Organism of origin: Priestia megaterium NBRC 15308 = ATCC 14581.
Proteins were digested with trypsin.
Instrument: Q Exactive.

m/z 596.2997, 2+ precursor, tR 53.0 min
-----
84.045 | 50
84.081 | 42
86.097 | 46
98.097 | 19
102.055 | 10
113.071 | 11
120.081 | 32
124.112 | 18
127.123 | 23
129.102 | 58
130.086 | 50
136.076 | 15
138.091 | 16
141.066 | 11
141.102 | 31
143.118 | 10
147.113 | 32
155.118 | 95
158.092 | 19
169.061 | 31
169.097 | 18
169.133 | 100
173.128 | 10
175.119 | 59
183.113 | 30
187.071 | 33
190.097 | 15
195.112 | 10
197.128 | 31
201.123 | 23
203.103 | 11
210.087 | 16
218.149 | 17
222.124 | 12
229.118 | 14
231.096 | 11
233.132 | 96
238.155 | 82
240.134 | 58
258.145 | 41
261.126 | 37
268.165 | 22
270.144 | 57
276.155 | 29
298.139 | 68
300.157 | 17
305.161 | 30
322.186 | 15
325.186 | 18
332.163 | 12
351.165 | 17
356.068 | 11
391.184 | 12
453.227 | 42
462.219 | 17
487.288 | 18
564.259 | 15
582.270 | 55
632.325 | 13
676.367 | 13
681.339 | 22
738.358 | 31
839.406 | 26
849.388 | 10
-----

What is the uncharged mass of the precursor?
1190.585 Da = 2 × (m/z − 1.00728).

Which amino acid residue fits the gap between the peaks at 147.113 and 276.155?
The gap comes to 129.042. The residue that fits is glutamate (E), residue mass 129.043.

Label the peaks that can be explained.
y1 +K: 147.113
y2 +E: 276.155
y3 +D: 391.184
y4 +A: 462.219
y6 +AV: 632.325
b2 +M(+15.99)L: 261.126
b3 +A: 332.163
y1-H2O: 129.102
y1-NH3: 130.086
y2-H2O: 258.145
b2-CH4SO: 197.128
b3-CH4SO: 268.165
a2: 233.132
internal LAD: 300.157
imm(E-H2O): 84.045
imm(K-NH3): 84.081
imm(L/I): 86.097
imm(E): 102.055

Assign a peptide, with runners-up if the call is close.
M(+15.99)LADLAVADEK - 0.99

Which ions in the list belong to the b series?
b2 and b3.

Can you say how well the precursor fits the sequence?
The error is -0.4 ppm, given a calculated m/z of 596.2999.

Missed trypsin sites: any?
Zero missed sites.

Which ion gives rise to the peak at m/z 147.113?
m/z 147.113 represents y1, namely the last residue (K), charge 1+.